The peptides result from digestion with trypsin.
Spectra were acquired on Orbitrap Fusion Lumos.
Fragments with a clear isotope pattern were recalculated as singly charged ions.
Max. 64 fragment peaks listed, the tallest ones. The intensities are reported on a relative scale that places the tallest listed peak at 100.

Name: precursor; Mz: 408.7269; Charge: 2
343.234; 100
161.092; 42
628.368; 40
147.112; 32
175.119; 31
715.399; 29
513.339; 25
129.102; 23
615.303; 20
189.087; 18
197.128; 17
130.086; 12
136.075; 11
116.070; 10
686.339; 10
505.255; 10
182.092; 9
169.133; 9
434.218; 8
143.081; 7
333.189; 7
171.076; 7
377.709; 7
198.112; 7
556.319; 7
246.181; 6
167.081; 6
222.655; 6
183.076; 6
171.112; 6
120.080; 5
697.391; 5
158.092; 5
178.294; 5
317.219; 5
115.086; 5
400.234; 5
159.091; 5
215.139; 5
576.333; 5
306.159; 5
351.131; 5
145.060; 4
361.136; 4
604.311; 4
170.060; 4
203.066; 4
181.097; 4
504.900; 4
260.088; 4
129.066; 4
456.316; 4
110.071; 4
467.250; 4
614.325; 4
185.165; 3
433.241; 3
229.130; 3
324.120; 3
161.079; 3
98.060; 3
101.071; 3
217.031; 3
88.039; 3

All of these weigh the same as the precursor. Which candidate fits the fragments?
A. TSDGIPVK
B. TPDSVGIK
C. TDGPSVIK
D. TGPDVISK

Best fit: A
Counting the matched b and y ions gives 9 for A, 3 for B, 2 for C and 2 for D.

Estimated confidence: 0.99
Identified fragments: 88.04 is imm D, 129.10 is y1-H2O, 130.09 is y1-NH3, 147.11 is y1, 161.09 is a2, 169.13 is int(PV-CO), 171.08 is b2-H2O, 171.11 is int(GI), 189.09 is b2, 197.13 is int(PV), 203.07 is int(SD), 246.18 is y2, 260.09 is int(SDG), 343.23 is y3, 361.14 is b4, 456.32 is y4, 513.34 is y5, 628.37 is y6, 697.39 is y7-H2O, 715.40 is y7